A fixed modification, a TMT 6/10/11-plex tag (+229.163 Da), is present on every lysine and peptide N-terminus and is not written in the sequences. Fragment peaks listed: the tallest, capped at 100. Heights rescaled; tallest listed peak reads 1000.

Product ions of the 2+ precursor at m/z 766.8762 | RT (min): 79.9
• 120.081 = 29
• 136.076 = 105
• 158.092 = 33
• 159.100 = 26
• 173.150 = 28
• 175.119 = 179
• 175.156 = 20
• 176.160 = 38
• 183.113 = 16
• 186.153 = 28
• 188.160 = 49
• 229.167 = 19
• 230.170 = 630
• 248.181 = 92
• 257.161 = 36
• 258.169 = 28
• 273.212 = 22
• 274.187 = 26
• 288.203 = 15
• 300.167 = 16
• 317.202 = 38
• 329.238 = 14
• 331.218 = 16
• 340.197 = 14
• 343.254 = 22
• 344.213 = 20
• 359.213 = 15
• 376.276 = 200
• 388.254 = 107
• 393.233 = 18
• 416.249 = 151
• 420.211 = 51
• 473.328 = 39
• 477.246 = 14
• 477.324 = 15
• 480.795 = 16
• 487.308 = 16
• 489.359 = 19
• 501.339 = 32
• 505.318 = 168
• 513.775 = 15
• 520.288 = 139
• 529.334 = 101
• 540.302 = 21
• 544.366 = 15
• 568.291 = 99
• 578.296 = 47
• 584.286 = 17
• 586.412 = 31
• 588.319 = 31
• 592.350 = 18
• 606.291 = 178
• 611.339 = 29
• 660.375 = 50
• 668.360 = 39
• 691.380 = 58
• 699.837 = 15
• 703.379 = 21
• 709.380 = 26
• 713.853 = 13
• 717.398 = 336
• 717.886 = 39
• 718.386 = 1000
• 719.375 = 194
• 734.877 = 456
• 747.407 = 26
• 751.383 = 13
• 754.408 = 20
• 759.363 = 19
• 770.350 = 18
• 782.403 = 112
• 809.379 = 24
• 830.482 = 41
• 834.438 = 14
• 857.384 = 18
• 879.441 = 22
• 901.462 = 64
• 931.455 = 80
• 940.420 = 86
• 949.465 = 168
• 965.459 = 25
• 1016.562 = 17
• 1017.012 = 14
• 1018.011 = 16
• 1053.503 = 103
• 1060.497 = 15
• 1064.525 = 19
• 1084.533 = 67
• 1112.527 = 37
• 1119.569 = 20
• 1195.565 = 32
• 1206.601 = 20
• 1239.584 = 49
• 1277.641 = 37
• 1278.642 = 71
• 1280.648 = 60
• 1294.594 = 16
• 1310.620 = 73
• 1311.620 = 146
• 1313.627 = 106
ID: WLMSSDYM(ox)VR (prob. 99%)
Modified residues: oxidation on M8
Monoisotopic mass: 1531.7366 Da
Mass error: +0.8 ppm
Bonds covered: 9 of 9
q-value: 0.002
Precursor neutral mass: 1531.738 Da
Stretches of unproven order: none
Identified fragments: {"136.076": "imm(Y)", "158.092": "y_1-NH3", "175.119": "y_1", "230.170": "intact tag", "257.161": "y_2-NH3", "274.187": "y_2", "388.254": "a_1", "416.249": "b_1", "501.339": "a_2", "520.288": "y_4-CH4SO", "529.334": "b_2", "584.286": "y_4", "660.375": "b_3", "734.877": "precursor-CH4SO^2", "747.407": "b_4", "809.379": "y_7-CH4SO", "834.438": "b_5", "931.455": "b_6-H2O", "940.420": "y_8-CH4SO", "949.465": "b_6", "1053.503": "y_9-CH4SO", "1084.533": "a_7", "1112.527": "b_7", "1195.565": "b_8-CH4SO"}

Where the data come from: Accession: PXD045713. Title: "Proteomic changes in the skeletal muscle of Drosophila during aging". The material is from Drosophila melanogaster. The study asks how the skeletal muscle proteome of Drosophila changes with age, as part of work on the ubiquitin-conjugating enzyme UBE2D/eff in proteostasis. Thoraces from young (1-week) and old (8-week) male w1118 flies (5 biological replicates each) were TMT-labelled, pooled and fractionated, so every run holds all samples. Sample conditions: run type: fraction series; strain: w1118; material: thorax (skeletal muscle), male; mixed conditions: age 1 week and 8 weeks; fraction: 14. Proteolysis: trypsin. The fragmentation method was HCD, and the measurements were made on Orbitrap Fusion.